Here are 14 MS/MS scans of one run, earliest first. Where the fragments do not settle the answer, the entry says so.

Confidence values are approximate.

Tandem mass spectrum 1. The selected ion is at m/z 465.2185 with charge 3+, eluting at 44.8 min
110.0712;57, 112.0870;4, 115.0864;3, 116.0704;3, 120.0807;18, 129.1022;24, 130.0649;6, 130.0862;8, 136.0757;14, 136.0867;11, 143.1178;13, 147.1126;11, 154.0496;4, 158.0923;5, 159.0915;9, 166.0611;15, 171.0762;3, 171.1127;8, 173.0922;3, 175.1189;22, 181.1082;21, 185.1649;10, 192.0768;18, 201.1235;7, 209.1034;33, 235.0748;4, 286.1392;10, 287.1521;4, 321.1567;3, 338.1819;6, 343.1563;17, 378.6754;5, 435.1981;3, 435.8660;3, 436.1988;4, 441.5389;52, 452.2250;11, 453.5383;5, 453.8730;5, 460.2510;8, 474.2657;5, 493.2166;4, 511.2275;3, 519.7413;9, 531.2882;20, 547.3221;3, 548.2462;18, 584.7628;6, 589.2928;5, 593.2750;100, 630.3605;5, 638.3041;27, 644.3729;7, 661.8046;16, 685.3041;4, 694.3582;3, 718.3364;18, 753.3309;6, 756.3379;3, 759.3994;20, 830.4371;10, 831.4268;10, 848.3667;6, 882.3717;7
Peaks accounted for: y1+ (175.1189), y2+ (338.1819), y3+ (452.2250), y4+ (638.3041), y5+ (753.3309), y6+ (882.3717), y7++ (519.7413), y8++ (593.2750), y9++ (661.8046), y9+++ (441.5389), b2+ (209.1034), b6+ (756.3379), b6++ (378.6754), y1-NH3+ (158.0923), y3-NH3+ (435.1981), y7-NH3++ (511.2275), y8-NH3++ (584.7628), a2+ (181.1082), int(FRED) (548.2462), immonium H (110.0712), immonium R-NH3 (112.0870), immonium F (120.0807), immonium Y (136.0757), immonium W (159.0915)
Assignment: AHFREDWNYR, 99%
Mods: none | Intensity explained: 58% | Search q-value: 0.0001 | Neutral mass: 1392.634 Da

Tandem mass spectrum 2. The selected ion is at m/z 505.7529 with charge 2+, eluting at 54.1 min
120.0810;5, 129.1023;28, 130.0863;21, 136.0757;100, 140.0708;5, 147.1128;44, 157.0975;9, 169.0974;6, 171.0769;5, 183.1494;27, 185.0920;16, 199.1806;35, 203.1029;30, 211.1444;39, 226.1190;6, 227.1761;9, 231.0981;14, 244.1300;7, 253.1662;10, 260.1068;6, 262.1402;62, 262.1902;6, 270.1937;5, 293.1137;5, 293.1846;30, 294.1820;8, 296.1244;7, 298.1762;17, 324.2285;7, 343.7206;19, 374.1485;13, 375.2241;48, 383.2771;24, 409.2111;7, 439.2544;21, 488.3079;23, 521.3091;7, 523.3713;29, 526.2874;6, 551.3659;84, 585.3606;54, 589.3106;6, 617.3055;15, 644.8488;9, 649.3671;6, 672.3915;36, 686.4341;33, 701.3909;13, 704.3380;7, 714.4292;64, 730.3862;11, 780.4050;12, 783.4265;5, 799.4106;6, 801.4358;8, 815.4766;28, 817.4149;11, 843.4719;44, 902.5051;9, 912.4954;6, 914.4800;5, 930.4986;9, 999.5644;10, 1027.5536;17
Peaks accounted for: y1+ (147.1128), y2+ (294.1820), y4+ (521.3091), y5+ (649.3671), y6+ (780.4050), b2+ (231.0981), y1-H2O+ (129.1023), y1-NH3+ (130.0863), a2+ (203.1029), immonium F (120.0810)
Assignment: TEMQNIFK, 90%
Mods: none | Intensity explained: 14% | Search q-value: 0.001 | Neutral mass: 1009.491 Da
Probable co-eluting peptide: IIRPAYESPLIDK, 3+, precursor 505.62. Ions: b2+ (227.1761), y2+ (262.1402), y3+ (375.2241), b3+ (383.2771), y4+ (488.3079), b5+ (551.3659), y5+ (585.3606), y6+ (672.3915), b6+ (714.4292), y7+ (801.4358), b7+ (843.4719), b9+ (1027.5536)

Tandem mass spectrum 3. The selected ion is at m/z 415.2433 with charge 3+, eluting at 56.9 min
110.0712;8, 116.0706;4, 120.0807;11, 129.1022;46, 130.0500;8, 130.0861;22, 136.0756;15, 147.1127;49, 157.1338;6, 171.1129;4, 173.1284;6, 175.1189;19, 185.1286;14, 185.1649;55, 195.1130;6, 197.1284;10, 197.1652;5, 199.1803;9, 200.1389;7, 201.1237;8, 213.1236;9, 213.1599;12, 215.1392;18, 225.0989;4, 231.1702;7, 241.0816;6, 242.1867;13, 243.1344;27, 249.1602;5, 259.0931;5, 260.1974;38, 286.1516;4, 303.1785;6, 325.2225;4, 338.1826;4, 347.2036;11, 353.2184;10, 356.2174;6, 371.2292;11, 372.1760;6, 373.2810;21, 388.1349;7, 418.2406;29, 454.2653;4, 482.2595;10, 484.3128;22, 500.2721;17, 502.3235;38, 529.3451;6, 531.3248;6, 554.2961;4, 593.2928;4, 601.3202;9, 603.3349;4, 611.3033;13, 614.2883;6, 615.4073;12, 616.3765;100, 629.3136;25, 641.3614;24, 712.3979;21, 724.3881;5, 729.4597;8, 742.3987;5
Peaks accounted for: y1+ (147.1127), y2+ (260.1974), y3+ (373.2810), y4+ (502.3235), y5+ (615.4073), b2+ (242.1867), b3+ (371.2292), b4+ (500.2721), b5+ (629.3136), b6+ (742.3987), y1-H2O+ (129.1022), y1-NH3+ (130.0861), y4-H2O+ (484.3128), b3-H2O+ (353.2184), b4-H2O+ (482.2595), b5-H2O+ (611.3033), b6-H2O+ (724.3881), a5+ (601.3202), int(LEI) (356.2174), int(LEE) (372.1760), int(EEE) (388.1349)
Assignment: KLEEELEILK, 99%
Mods: none | Intensity explained: 42% | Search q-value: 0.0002 | Neutral mass: 1242.708 Da

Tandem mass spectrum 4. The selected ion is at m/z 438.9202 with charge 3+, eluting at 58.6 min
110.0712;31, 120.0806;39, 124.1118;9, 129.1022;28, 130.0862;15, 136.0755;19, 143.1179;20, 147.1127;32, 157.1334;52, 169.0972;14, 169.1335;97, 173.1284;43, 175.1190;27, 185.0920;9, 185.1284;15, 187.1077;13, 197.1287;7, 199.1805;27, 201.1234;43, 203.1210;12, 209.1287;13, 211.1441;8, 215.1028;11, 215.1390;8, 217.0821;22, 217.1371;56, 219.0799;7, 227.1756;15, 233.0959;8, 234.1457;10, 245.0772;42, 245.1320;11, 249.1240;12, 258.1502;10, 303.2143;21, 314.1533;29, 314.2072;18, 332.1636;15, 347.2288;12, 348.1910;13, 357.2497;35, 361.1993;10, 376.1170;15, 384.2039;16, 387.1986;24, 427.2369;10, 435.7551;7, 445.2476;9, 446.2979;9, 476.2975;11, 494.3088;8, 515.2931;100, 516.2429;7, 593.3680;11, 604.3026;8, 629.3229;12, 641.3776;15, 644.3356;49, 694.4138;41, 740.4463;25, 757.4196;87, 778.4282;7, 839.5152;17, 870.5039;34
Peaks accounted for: y1+ (147.1127), y2+ (303.2143), y4+ (515.2931), y4++ (258.1502), y5+ (644.3356), y6+ (757.4196), y7+ (870.5039), y7++ (435.7551), b2+ (245.1320), b3+ (332.1636), b4+ (445.2476), y1-H2O+ (129.1022), y1-NH3+ (130.0862), b3-H2O+ (314.1533), b4-H2O+ (427.2369), a2+ (217.1371), int(SLI) (314.2072)
Assignment: LMSLILEPDRK, 99%
Mods: none | Intensity explained: 36% | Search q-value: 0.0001 | Neutral mass: 1313.739 Da
Probable co-eluting peptide: VDEMVVFHPLK, 3+, precursor 438.57. Ions: b2+ (215.1028), y3+ (357.2497), y4+ (494.3088), y5+ (641.3776), y6+ (740.4463), y7+ (839.5152)

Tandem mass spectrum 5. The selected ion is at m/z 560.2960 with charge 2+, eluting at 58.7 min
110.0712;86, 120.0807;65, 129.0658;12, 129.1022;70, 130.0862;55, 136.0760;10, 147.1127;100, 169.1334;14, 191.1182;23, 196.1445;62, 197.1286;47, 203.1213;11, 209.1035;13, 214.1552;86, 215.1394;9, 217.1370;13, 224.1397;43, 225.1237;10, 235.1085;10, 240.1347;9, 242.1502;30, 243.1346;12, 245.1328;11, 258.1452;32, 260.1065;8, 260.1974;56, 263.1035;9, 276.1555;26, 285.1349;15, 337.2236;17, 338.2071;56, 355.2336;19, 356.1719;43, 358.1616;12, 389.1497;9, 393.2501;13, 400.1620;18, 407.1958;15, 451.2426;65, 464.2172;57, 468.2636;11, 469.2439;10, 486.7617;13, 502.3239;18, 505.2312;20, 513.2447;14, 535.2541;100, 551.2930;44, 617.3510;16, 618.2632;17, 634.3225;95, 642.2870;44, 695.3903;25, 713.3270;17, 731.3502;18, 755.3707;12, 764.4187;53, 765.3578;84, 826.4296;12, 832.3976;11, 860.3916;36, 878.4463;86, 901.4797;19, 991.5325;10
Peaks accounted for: y1+ (147.1127), y2+ (260.1974), y4+ (502.3239), y5+ (617.3510), y6+ (764.4187), y7+ (901.4797), y7++ (451.2426), y8++ (486.7617), b3+ (356.1719), b5+ (618.2632), b6+ (731.3502), b7+ (860.3916), y1-H2O+ (129.1022), y1-NH3+ (130.0862), a2+ (191.1182), a7+ (832.3976), prec-H2O++ (551.2930), int(DLE) (358.1616), int(HFD) (400.1620), int(FDLE) (505.2312), int(HFDL) (513.2447), immonium H (110.0712), immonium F (120.0807)
Assignment: FAHFDLEIK, 99%
Mods: none | Intensity explained: 42% | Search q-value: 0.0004 | Neutral mass: 1118.577 Da
Probable co-eluting peptide: QLLMVAGMEK, 2+, precursor 560.30. Ions: b2+ (242.1502), y2+ (276.1555), b3+ (355.2336), y3+ (407.1958), y4+ (464.2172), y5+ (535.2541), y6+ (634.3225), y8+ (878.4463), y9+ (991.5325)

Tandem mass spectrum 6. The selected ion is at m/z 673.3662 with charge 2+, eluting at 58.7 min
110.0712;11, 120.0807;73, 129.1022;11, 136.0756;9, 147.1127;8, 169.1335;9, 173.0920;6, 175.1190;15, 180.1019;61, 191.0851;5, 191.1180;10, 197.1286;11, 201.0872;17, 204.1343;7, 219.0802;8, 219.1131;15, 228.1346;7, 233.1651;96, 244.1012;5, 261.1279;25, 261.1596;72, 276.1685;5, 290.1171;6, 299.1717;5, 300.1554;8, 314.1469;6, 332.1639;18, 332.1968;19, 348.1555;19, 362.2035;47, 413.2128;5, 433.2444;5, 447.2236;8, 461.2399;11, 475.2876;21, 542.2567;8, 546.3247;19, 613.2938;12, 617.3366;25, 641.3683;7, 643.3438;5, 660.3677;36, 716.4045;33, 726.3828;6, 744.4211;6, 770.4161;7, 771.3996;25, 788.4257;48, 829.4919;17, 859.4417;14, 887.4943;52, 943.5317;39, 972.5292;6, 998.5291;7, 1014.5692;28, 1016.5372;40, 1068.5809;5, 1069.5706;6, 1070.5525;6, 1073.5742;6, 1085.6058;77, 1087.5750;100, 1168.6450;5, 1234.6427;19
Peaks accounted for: y1+ (175.1190), y2+ (276.1685), y5+ (617.3366), y6+ (716.4045), y7+ (829.4919), y8+ (943.5317), y9+ (1014.5692), y10+ (1085.6058), b2+ (261.1279), b3+ (332.1639), y10-NH3+ (1068.5809), y11-CH4SO+ (1168.6450), b2-CH4SO+ (197.1286), prec-CH4SO++ (641.3683), int(M(+15.99)AA) (290.1171), int(ANL) (299.1717)
Assignment: IM(+15.99)AANLVNNLTR, 99%
Mods: oxidation on M2 | Intensity explained: 24% | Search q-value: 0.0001 | Neutral mass: 1344.718 Da

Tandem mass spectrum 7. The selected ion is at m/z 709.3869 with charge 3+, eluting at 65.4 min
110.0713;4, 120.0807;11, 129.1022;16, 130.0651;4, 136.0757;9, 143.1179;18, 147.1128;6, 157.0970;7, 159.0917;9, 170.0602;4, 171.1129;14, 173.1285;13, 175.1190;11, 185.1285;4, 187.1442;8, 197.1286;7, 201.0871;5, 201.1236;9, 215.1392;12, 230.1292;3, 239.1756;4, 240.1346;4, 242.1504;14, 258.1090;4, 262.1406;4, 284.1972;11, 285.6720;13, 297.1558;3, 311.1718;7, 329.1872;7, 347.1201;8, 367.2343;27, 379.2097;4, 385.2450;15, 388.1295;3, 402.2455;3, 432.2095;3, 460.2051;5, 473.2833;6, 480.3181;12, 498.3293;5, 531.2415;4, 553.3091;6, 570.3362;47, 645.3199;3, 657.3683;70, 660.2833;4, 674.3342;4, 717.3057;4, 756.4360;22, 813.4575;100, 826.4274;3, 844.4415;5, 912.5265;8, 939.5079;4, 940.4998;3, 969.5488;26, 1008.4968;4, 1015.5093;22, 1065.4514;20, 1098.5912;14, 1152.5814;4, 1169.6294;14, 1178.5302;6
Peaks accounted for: y1+ (175.1190), y3+ (402.2455), y4+ (473.2833), y5+ (570.3362), y5++ (285.6720), y6+ (657.3683), y6++ (329.1872), y7+ (756.4360), y8+ (813.4575), y9+ (912.5265), y10+ (969.5488), y11+ (1098.5912), y12+ (1169.6294), b2+ (171.1129), b3+ (284.1972), b4+ (385.2450), b5+ (498.3293), b9+ (844.4415), y5-NH3+ (553.3091), b4-H2O+ (367.2343), b5-H2O+ (480.3181), b9-H2O+ (826.4274), b10-H2O+ (939.5079), a2+ (143.1179), int(GV-CO) (129.1022), int(GV) (157.0970), int(IS-CO) (173.1285), int(IA) (185.1285), int(IT-CO) (187.1442), int(IT-H2O) (197.1286), int(AE) (201.0871), int(IS) (201.1236), int(IT) (215.1392), int(AEG) (258.1090), int(PAQ) (297.1558), int(SSGD) (347.1201)
Assignment: GIITISSGDIAEGVGVSPAQVR, 99%
Mods: none | Intensity explained: 76% | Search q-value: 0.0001 | Neutral mass: 2125.139 Da

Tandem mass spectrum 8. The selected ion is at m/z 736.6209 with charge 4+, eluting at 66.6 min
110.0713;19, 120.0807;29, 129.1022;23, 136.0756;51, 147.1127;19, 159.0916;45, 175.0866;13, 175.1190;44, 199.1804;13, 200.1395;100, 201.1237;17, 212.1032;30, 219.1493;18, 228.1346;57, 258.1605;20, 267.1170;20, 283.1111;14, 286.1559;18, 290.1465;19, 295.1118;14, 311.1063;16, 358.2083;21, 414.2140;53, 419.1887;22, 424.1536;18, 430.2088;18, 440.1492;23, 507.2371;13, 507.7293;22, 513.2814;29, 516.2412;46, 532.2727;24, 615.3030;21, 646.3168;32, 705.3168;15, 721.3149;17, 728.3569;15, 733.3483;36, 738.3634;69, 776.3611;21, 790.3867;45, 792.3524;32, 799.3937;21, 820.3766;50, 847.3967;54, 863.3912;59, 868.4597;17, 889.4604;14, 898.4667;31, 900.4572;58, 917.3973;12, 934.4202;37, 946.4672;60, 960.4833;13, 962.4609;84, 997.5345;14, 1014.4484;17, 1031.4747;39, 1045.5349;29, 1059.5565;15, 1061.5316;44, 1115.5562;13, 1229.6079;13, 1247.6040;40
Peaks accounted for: y1+ (175.1190), y2+ (290.1465), y3+ (419.1887), y4+ (532.2727), y5+ (646.3168), y6+ (733.3483), y7+ (820.3766), y8+ (934.4202), y9+ (1031.4747), y9++ (516.2412), b2+ (295.1118), b3+ (424.1536), b9+ (1115.5562), b15++ (900.4572), y8-NH3+ (917.3973), y9-NH3+ (1014.4484), y9-H2O++ (507.2371), y9-NH3++ (507.7293), b12-NH3++ (728.3569), a2+ (267.1170), immonium H (110.0713), immonium Y (136.0756)
Assignment: MYELLAEHKPM(+15.99)IVLDIPNSSNLEDR, 60%; alternatively M(+15.99)YELLAEHKPMIVLDIPNSSNLEDR, 35%
Neutral mass: 2942.454 Da

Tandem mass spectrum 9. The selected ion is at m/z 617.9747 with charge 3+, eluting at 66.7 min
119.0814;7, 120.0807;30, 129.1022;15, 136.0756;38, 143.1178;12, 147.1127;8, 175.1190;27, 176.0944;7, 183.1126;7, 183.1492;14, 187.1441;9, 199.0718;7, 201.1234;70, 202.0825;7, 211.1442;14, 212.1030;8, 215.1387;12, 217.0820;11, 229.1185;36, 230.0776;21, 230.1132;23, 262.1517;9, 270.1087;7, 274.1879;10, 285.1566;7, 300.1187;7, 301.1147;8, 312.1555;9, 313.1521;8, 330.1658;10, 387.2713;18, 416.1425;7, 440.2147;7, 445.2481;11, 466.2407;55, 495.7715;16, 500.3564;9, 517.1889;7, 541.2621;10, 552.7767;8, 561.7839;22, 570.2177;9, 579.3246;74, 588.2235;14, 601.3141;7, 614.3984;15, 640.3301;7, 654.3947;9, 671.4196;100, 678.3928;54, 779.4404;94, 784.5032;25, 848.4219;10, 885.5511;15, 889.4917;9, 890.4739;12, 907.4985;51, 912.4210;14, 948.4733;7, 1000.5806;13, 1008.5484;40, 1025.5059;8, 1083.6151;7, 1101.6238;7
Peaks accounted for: y1+ (175.1190), y2+ (274.1879), y3+ (387.2713), y4+ (500.3564), y5+ (614.3984), y6+ (671.4196), y7+ (784.5032), y8+ (885.5511), y9+ (1000.5806), y10+ (1101.6238), b2+ (230.0776), b3+ (301.1147), b4+ (416.1425), b5+ (517.1889), b6+ (588.2235), y6-NH3+ (654.3947), y10-H2O+ (1083.6151), b6-H2O+ (570.2177), a2+ (202.0825), int(LGN) (285.1566), int(DTL-H2O) (312.1555), int(DTL) (330.1658), immonium Y (136.0756)
Assignment: NDADTAYTDTLGNLIVR, 99%
Mods: none | Intensity explained: 32% | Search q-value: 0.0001 | Neutral mass: 1850.902 Da

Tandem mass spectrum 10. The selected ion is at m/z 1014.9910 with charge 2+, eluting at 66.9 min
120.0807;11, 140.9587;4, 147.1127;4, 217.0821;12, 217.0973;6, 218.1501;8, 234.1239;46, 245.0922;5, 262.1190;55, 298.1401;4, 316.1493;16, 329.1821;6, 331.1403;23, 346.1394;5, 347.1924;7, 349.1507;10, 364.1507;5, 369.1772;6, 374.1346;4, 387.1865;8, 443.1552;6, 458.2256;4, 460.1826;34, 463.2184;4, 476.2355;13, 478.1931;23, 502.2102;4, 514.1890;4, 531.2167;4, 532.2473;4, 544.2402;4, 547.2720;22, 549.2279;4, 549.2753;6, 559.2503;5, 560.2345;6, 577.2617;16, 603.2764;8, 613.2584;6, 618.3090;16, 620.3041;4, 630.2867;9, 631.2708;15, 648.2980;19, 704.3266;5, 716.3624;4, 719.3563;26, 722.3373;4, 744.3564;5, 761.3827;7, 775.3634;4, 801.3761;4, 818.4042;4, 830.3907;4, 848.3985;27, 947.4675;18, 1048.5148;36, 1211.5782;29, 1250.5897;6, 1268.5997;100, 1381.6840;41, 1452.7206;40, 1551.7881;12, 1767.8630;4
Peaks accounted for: y1+ (147.1127), y2+ (218.1501), y3+ (347.1924), y4+ (476.2355), y5+ (547.2720), y6+ (618.3090), y7+ (719.3563), y8+ (848.3985), y9+ (947.4675), y10+ (1048.5148), y11+ (1211.5782), y12+ (1268.5997), y13+ (1381.6840), y14+ (1452.7206), y15+ (1551.7881), y17+ (1767.8630), b2+ (262.1190), b3+ (349.1507), b4+ (478.1931), b5+ (577.2617), b6+ (648.2980), b7+ (761.3827), b8+ (818.4042), y3-H2O+ (329.1821), y4-H2O+ (458.2256), y8-H2O+ (830.3907), y12-H2O+ (1250.5897), b2-NH3+ (245.0922), b3-H2O+ (331.1403), b4-H2O+ (460.1826), b5-H2O+ (559.2503), b5-NH3+ (560.2345), b6-H2O+ (630.2867), b6-NH3+ (631.2708), b7-NH3+ (744.3564), b8-NH3+ (801.3761), a2+ (234.1239), a6+ (620.3041), int(SE) (217.0821), int(SEV-H2O) (298.1401), int(SEV) (316.1493), int(FSE-H2O) (346.1394), int(FSE) (364.1507), int(SEVA) (387.1865), int(FSEV) (463.2184), immonium F (120.0807)
Assignment: NFSEVALGYTVETAAEEAK, 99%
Mods: none | Intensity explained: 90% | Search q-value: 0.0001 | Neutral mass: 2027.967 Da

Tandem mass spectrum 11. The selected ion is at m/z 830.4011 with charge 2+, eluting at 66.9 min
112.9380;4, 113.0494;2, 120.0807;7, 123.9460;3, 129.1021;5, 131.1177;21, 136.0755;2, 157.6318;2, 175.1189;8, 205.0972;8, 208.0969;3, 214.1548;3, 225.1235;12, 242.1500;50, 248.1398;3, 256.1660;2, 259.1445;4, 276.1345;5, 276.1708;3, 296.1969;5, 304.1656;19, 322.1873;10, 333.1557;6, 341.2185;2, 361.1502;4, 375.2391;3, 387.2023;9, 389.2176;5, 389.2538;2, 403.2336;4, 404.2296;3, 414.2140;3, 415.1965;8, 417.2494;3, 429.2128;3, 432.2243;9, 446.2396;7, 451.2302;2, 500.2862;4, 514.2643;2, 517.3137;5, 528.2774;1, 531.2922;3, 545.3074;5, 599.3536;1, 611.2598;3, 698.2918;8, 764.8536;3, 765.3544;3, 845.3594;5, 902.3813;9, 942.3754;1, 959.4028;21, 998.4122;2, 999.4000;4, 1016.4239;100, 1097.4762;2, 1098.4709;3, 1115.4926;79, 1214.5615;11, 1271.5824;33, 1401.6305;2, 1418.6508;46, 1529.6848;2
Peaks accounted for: y1+ (175.1189), y2+ (322.1873), y3+ (451.2302), y4+ (611.2598), y5+ (698.2918), y6+ (845.3594), y7+ (902.3813), y8+ (959.4028), y9+ (1016.4239), y10+ (1115.4926), y11+ (1214.5615), y12+ (1271.5824), y13+ (1418.6508), b2+ (242.1500), b3+ (389.2176), b4+ (446.2396), b5+ (545.3074), y8-NH3+ (942.3754), y9-H2O+ (998.4122), y9-NH3+ (999.4000), y10-H2O+ (1097.4762), y10-NH3+ (1098.4709), y13-NH3+ (1401.6305), y14-NH3+ (1529.6848), y14-H2O++ (764.8536), b2-NH3+ (225.1235), b4-NH3+ (429.2128), b5-NH3+ (528.2774), a2+ (214.1548), a5+ (517.3137), int(FG) (205.0972), int(QF-CO) (248.1398), int(GVV) (256.1660), int(QF) (276.1345), int(FGV) (304.1656), int(QFG) (333.1557), int(FGVV) (403.2336), int(QFGV) (432.2243), immonium F (120.0807), y14-H2O++ iso1 (765.3544)
Assignment: IQFGVVGGGFSC(+57.02)EFR, 99%
Mods: carbamidomethylation on C12 | Intensity explained: 83% | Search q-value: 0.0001 | Neutral mass: 1658.788 Da

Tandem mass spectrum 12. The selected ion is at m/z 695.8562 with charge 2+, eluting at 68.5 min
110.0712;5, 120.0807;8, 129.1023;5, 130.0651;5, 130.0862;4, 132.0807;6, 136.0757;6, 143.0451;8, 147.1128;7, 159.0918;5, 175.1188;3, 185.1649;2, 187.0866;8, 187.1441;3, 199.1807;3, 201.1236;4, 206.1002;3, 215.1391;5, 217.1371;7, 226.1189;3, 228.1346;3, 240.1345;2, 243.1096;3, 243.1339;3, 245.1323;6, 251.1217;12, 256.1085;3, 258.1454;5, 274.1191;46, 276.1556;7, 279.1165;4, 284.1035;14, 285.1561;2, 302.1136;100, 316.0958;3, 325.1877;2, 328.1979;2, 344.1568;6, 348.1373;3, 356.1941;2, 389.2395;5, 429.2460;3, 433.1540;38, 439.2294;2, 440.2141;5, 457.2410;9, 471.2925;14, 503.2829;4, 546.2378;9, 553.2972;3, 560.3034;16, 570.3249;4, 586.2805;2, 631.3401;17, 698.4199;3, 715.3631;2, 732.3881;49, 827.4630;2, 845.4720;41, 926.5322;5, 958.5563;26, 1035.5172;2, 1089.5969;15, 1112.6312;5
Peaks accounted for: y1+ (147.1128), y2+ (276.1556), y3+ (389.2395), y4+ (503.2829), y5+ (560.3034), y6+ (631.3401), y7+ (732.3881), y8+ (845.4720), y9+ (958.5563), y10+ (1089.5969), b2+ (302.1136), b3+ (433.1540), b4+ (546.2378), y1-H2O+ (129.1023), y1-NH3+ (130.0862), y2-H2O+ (258.1454), y7-NH3+ (715.3631), y8-H2O+ (827.4630), b2-H2O+ (284.1035), a2+ (274.1191), int(IT-CO) (187.1441), int(IT) (215.1391), int(ML-CO) (217.1371), int(NI) (228.1346), int(AGN) (243.1096), int(IE) (243.1339), int(ML) (245.1323), int(GNI) (285.1561), int(TAGN) (344.1568), int(AGNI) (356.1941), immonium W (159.0918)
Assignment: DWMLITAGNIEK, 99%
Mods: none | Intensity explained: 75% | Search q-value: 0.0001 | Neutral mass: 1389.698 Da

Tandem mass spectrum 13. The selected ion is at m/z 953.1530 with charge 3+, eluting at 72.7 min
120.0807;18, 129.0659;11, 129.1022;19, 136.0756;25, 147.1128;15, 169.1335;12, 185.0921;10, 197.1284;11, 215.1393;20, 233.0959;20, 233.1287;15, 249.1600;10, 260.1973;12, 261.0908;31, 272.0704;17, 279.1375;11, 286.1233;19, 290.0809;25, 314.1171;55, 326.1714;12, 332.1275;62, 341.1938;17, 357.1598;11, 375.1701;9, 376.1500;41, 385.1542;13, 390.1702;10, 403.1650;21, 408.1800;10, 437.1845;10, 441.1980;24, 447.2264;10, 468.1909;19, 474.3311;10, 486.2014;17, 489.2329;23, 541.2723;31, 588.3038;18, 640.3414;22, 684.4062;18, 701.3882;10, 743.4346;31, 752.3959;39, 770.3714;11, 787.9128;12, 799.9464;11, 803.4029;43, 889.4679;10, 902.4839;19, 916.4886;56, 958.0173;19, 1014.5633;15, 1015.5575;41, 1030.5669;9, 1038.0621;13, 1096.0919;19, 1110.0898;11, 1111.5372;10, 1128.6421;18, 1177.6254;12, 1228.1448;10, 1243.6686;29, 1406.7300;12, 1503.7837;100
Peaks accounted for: y1+ (147.1128), y2+ (260.1973), y4+ (474.3311), y7+ (743.4346), y14++ (799.9464), y17++ (958.0173), y18++ (1014.5633), y19++ (1096.0919), y20++ (1177.6254), y21++ (1228.1448), b2+ (290.0809), b3+ (403.1650), y1-H2O+ (129.1022), b2-H2O+ (272.0704), b3-H2O+ (385.1542), b4-H2O+ (486.2014), a3+ (375.1701), immonium F (120.0807), immonium Y (136.0756)
Assignment: EC(+57.02)LTYYLTSQPFDRLNIPGDTLLK, 90%
Mods: carbamidomethylation on C2 | Intensity explained: 24% | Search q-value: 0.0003 | Neutral mass: 2856.437 Da
Probable co-eluting peptide: EMAAPYDLVLYVAEHGK, 2+, precursor 953.47. Ions: b2+ (261.0908), b3+ (332.1275), y3+ (341.1938), y5+ (541.2723), y6+ (640.3414), y7+ (803.4029), y8+ (916.4886), y9+ (1015.5575), y10+ (1128.6421), y11+ (1243.6686), y12+ (1406.7300), y13+ (1503.7837)

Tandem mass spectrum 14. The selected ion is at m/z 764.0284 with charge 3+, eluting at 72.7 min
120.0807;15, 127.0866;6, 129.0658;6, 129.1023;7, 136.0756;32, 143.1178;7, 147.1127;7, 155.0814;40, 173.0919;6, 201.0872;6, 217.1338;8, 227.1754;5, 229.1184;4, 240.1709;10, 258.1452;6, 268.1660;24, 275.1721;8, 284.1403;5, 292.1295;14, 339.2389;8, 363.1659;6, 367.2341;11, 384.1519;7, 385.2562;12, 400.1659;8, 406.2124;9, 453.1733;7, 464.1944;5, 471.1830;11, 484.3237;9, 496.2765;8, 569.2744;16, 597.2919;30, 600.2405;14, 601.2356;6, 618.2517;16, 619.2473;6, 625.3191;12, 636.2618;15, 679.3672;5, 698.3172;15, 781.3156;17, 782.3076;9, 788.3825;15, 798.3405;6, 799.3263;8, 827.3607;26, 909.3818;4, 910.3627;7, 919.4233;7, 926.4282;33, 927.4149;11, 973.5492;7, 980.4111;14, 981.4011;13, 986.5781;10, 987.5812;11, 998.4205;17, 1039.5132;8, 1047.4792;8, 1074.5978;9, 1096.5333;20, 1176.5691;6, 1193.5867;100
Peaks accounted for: y1+ (147.1127), y2+ (275.1721), y3+ (406.2124), y4+ (569.2744), y5+ (698.3172), y6+ (827.3607), y7+ (926.4282), y8+ (1039.5132), y9+ (1096.5333), y10+ (1193.5867), y10++ (597.2919), b2+ (201.0872), b6+ (636.2618), b7+ (799.3263), b9+ (998.4205), y1-H2O+ (129.1023), y2-NH3+ (258.1452), y10-NH3+ (1176.5691), b4-H2O+ (384.1519), b5-H2O+ (471.1830), b6-H2O+ (618.2517), b7-H2O+ (781.3156), b8-H2O+ (909.3818), b8-NH3+ (910.3627), b9-H2O+ (980.4111), b9-NH3+ (981.4011), a2+ (173.0919), int(PG-CO) (127.0866), int(PG) (155.0814), int(VE) (229.1184), int(YQ) (292.1295), int(YQA) (363.1659), int(VPGI) (367.2341), int(PGIVE) (496.2765), int(PGIVEE) (625.3191), immonium F (120.0807), immonium Y (136.0756)
Assignment: EASNSFYQAVPGIVEEYMQK, 99%
Mods: none | Intensity explained: 71% | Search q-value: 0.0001 | Neutral mass: 2289.063 Da
Probable co-eluting peptide: VAPWTGFLGDPIVR, 2+, precursor 764.42. Ions: b3+ (268.1660), y4+ (484.3237), y9+ (973.5492), y10+ (1074.5978)

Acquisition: The sample comes from Dehalobacter restrictus. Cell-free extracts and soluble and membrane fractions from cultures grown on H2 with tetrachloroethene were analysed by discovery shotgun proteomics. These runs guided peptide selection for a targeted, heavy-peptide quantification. Proteolytic enzyme: trypsin. The fragmentation method was HCD, and the measurements were made on Orbitrap Exploris 480.